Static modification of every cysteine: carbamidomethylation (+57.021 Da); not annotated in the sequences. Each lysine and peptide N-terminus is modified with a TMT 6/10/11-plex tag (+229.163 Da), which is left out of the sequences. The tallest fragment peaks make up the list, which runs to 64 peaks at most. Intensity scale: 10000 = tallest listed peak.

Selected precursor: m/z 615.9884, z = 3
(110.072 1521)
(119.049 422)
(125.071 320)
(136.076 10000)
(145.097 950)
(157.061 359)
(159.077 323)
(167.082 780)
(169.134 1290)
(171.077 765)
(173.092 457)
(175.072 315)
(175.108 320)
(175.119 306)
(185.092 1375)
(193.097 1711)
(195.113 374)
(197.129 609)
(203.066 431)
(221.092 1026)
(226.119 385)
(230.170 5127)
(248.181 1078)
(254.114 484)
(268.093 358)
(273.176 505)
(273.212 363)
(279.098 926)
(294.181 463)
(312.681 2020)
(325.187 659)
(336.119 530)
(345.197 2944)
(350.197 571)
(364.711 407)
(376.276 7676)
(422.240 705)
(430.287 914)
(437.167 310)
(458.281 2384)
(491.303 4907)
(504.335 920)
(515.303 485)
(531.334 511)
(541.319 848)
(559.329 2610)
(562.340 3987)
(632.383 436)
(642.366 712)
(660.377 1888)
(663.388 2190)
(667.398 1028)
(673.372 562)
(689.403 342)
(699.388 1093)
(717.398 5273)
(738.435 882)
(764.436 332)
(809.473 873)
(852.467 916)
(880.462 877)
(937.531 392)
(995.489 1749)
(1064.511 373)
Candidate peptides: {"DLTTGYDSTTADK": "99%"}
Molecular formula: C73[13C]8H130N16[15N]2O30
Error: +1.3 ppm
Matched intensity: 75%
Bonds covered: 12 of 12
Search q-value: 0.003
Organism: Plasmodium falciparum
Observed mass: 1844.943 Da
Residues the ladder does not order: none
Marked peaks: imm Y = 136.076, y1 = 376.276, b5 = 717.398, intact tag = 230.170, y2 = 491.303, y3 = 562.340, b1 = 345.197, b3 = 559.329, b2 = 458.281, y4 = 663.388, b4 = 660.377, b7 = 995.489, GY-CO internal = 193.097, b5-H2O = 699.388, GY internal = 221.092, TA-CO internal = 145.097, YD internal = 279.098, a6 = 852.467, a2 = 430.287, b6 = 880.462, b3-H2O = 541.319, b4-H2O = 642.366, GYD internal = 336.119, a3 = 531.334, TA internal = 173.092, a4 = 632.383, DS internal = 203.066, b8-H2O = 1064.511, a5 = 689.403, y5 = 764.436, TG internal = 159.077, DS-CO internal = 175.072, TGYD internal = 437.167

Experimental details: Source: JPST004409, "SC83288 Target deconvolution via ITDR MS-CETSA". The sample derives from Plasmodium falciparum. Sample details: run type: fraction series; material: live cells; treatment: SC83288 dose series and vehicle (DMSO); thermal challenge temperature: 37 °C; TMT channels: 10-point SC83288 concentration range and DMSO; fraction: 8. Proteins were digested with trypsin. Precursors were fragmented using HCD; instrument: Q Exactive.